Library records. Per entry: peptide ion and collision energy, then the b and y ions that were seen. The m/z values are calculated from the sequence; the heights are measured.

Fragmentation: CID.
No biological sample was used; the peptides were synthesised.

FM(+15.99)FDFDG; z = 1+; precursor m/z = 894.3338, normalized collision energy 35
<peaks>
295.1111   7 b2
338.1347   2 y3
442.1795   14 b3
557.2064   33 b4
600.2300   40 y5
704.2748   67 b5
747.2654   9 y6
819.3018   100 b6
</peaks>

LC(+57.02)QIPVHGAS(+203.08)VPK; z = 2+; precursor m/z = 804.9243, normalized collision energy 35
<peaks>
244.1656   5 y2
274.1220   4 b2
343.2340   1 y3
402.1806   20 b3
488.7553   2 b9++
515.2646   19 b4
633.3454   2 y4
668.3670   4 y11++
704.3825   100 y5
711.3858   3 b6
748.3823   2 y12++
761.4039   8 y6
848.4447   8 b7
898.4629   4 y7
976.5033   2 b9
1094.5841   43 y9
1207.6681   3 y10
1335.7267   2 y11
1365.6831   8 b11
</peaks>

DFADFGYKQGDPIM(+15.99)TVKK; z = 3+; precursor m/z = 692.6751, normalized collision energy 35
<peaks>
263.1026   16 b2
275.2078   1 y2
334.1397   8 b3
416.7517   54 y7++
449.1667   9 b4
474.2652   1 y8++
475.3239   3 y4
502.7759   1 y9++
565.2511   1 b10++
566.8052   3 y10++
596.2351   7 b5
622.3593   10 y5
630.8527   9 y11++
653.2566   3 b6
671.2910   39 b12++
712.3843   6 y12++
727.8329   1 b13++
735.4433   3 y6
740.8951   40 y13++
801.3506   1 b14++
814.4293   52 y14++
816.3199   8 b7
832.4961   28 y7
871.9427   61 y15++
901.4087   2 b16++
907.4613   100 y16++
944.4149   1 b8
947.5230   1 y8
1004.5445   4 y9
1072.4734   1 b9
1129.4949   1 b10
1132.6030   1 y10
1244.5219   24 b11
</peaks>

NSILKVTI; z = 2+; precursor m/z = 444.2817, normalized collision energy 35
<peaks>
132.1019   5 y1
202.0822   20 b2
233.1496   9 y2
278.6763   2 b5++
287.2021   5 y5++
315.1663   54 b3
332.2180   3 y3
343.7442   3 y6++
378.7343   13 b7++
387.2602   9 y7++
428.2504   13 b4
460.3130   17 y4
556.3453   3 b5
573.3970   100 y5
655.4138   11 b6
686.4811   48 y6
756.4614   32 b7
773.5131   3 y7
</peaks>

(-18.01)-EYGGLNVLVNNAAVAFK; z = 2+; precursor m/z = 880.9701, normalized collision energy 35
<peaks>
294.1812   6 y2
332.1241   2 b3
365.2183   25 y3
389.1456   4 b4
464.2867   13 y4
467.2613   1 y9++
502.2296   7 b5
523.8033   4 y10++
535.3239   9 y5
573.3375   1 y11++
606.3610   6 y6
616.2725   10 b6
630.3589   1 y12++
715.3409   100 b7
720.4039   11 y7
743.9225   8 y15++
825.4541   2 y16++
828.4250   45 b8
834.4468   65 y8
927.4935   30 b9
933.5153   46 y9
1041.5364   3 b10
1046.5994   77 y10
1145.6677   11 y11
1155.5793   4 b11
1226.6165   10 b12
1259.7107   10 y12
1297.6536   10 b13
1396.7219   31 b14
1467.7590   12 b15
1614.8275   10 b16
</peaks>

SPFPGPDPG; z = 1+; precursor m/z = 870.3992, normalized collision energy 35
<peaks>
385.1718   2 y4
442.1932   2 y5
486.2347   3 b5
539.2460   100 y6
686.3144   38 y7
698.3144   50 b7
783.3672   1 y8
</peaks>

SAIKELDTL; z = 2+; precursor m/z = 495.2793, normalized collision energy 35
<peaks>
159.0764   20 b2
233.1496   34 y2
272.1605   20 b3
348.1765   39 y3
400.2554   7 b4
416.2448   39 y7++
429.7320   80 b8++
461.2606   5 y4
529.2980   7 b5
590.3032   12 y5
642.3821   100 b6
718.3981   61 y6
757.4091   59 b7
831.4822   76 y7
858.4567   85 b8
</peaks>

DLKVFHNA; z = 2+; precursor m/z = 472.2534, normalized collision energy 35
<peaks>
204.0979   13 y2
229.1183   11 b2
244.6162   2 y4++
294.1505   1 y5++
341.1568   27 y3
357.2133   11 b3
358.1979   67 y6++
370.7081   20 b6++
414.7400   100 y7++
427.7296   94 b7++
456.2816   20 b4
488.2252   28 y4
587.2936   53 y5
603.3501   9 b5
715.3886   25 y6
740.4090   34 b6
</peaks>

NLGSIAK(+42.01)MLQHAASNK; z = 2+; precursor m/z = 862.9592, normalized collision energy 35
<peaks>
261.1557   6 y2
285.1557   8 b3
348.1878   28 y3
372.1878   10 b4
419.2249   32 y4
429.2311   6 b8++
485.2718   4 b5
490.2620   28 y5
500.2556   3 y9++
549.8024   6 b10++
556.3090   8 b6
585.3084   9 y10++
618.3319   31 b11++
620.8270   9 y11++
627.3209   65 y6
653.8505   11 b12++
677.3690   19 y12++
689.3690   14 b13++
720.8850   29 y13++
726.4145   22 b7
732.8850   21 b14++
749.3958   86 y14++
755.3795   57 y7
789.9065   16 b15++
805.9378   33 y15++
857.4550   1 b8
868.4636   13 y8
970.5390   15 b9
999.5040   100 y9
1098.5975   18 b10
1169.6095   69 y10
1235.6565   30 b11
1240.6467   98 y11
1306.6936   51 b12
1353.7307   18 y12
1377.7307   82 b13
1440.7628   4 y13
1464.7628   19 b14
1497.7842   20 y14
1578.8057   17 b15
</peaks>

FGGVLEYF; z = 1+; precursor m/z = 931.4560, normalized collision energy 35
<peaks>
329.1496   5 y2
361.1870   4 b4
458.1922   2 y3
474.2711   13 b5
571.2762   9 y4
603.3137   41 b6
727.3661   2 y6
766.3770   100 b7
784.3876   2 y7
</peaks>